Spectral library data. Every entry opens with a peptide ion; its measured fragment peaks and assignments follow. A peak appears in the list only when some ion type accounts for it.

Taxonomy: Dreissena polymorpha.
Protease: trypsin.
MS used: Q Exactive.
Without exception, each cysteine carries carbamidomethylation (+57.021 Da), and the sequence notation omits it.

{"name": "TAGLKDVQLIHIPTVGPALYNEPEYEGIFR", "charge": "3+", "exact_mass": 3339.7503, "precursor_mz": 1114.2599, "Mz": [230.114, 251.150, 282.182, 315.202, 325.188, 343.203, 364.234, 463.769, 492.293, 586.320, 588.842, 636.376, 645.387, 685.394, 744.430, 784.398, 813.450, 906.525, 907.031, 926.534, 1010.496, 1026.508, 1039.617, 1139.547, 1176.677, 1253.579, 1261.773, 1289.761, 1529.731, 1600.766, 1643.942, 1697.820, 1754.850, 1853.929, 2052.007], "rel": [249, 152, 59, 140, 58, 77, 76, 70, 217, 87, 907, 70, 194, 107, 60, 144, 182, 63, 78, 276, 1000, 216, 712, 201, 344, 500, 101, 691, 234, 66, 73, 332, 544, 92, 953], "ion": ["b3", "internal IH", "internal PAL", "a4", "b4-H2O", "b4", "internal LIH", "b9++", "y4", "b6", "b11++", "b12-H2O++", "b12++", "b7", "b14++", "y6", "b8", "b18++", "b18++ isotope", "b9", "y8", "y18++", "b10", "y9", "b11", "y10", "a12", "b12", "y12", "y13", "b16", "y14", "y15", "y16", "y18"]}
Confidence: very high

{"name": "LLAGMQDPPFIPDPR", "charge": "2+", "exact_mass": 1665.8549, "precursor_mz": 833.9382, "Mz": [120.081, 175.119, 199.180, 213.086, 216.097, 227.175, 242.150, 244.092, 255.144, 260.106, 261.159, 272.171, 355.234, 373.188, 375.132, 432.152, 455.264, 484.252, 597.340, 667.345, 729.364, 841.455, 938.509, 1053.536], "rel": [71, 125, 115, 20, 12, 101, 32, 56, 31, 42, 11, 1000, 23, 31, 25, 11, 48, 50, 11, 138, 22, 58, 463, 29], "ion": ["immonium F", "y1", "a2", "internal DP", "internal QD-CO", "b2", "internal LAG", "internal QD", "y2-NH3", "internal MQ", "internal FI", "y2", "b4", "internal LAGM", "internal MQD", "internal GMQD", "internal PPFI", "y4", "y5", "internal PPFIPD", "b7", "y7", "y8", "y9"]}
Confidence: very high

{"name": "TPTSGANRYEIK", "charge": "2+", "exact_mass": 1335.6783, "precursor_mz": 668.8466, "Mz": [129.102, 130.086, 136.076, 147.113, 171.113, 199.108, 260.196, 426.195, 519.267, 539.249, 569.798, 618.323, 659.842, 822.433, 950.503, 1037.535, 1077.498, 1138.582], "rel": [1000, 342, 141, 668, 625, 480, 482, 59, 72, 196, 164, 555, 89, 112, 356, 633, 384, 577], "ion": ["y1-H2O", "y1-NH3", "immonium Y", "y1", "a2", "b2", "y2", "b5-H2O", "y9++", "b10++", "y10++", "y11++", "prec-H2O++", "y6", "y8", "y9", "b10", "y10"]}
Confidence: very high

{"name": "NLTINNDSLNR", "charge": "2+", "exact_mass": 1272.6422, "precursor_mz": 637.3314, "Mz": [158.092, 175.119, 183.113, 187.144, 197.129, 200.139, 201.123, 211.107, 215.139, 228.135, 294.144, 311.171, 329.182, 489.280, 604.305, 718.345, 815.366, 832.391, 945.473, 1046.521], "rel": [42, 424, 239, 278, 86, 1000, 103, 108, 133, 405, 43, 394, 126, 362, 172, 194, 149, 653, 390, 672], "ion": ["y1-NH3", "y1", "internal SL-H2O", "internal LT-CO", "internal LT-H2O", "a2", "internal SL", "b2-NH3", "internal LT", "b2", "y5-NH3++", "b3-H2O", "b3", "y4", "y5", "y6", "y7-NH3", "y7", "y8", "y9"]}
Confidence: very high

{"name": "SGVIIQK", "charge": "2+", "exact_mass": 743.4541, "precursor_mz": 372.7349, "Mz": [60.045, 72.081, 84.045, 84.081, 86.097, 101.071, 117.066, 129.102, 130.086, 145.061, 147.113, 157.097, 185.165, 199.181, 213.160, 227.176, 242.150, 244.129, 257.161, 258.144, 270.182, 275.172, 355.236, 388.255, 501.339], "rel": [289, 1000, 64, 192, 734, 136, 187, 389, 129, 195, 228, 33, 108, 109, 34, 83, 268, 190, 212, 340, 78, 214, 28, 235, 306], "ion": ["a1", "immonium V", "immonium Q-NH3", "immonium K-NH3", "immonium L/I", "immonium Q", "a2", "y1-H2O", "y1-NH3", "b2", "y1", "internal GV", "internal VI-CO", "internal II-CO", "internal VI", "internal II", "internal IQ", "b3", "y2-H2O", "y2-NH3", "internal GVI", "y2", "internal IIQ", "y3", "y4"]}
Confidence: very high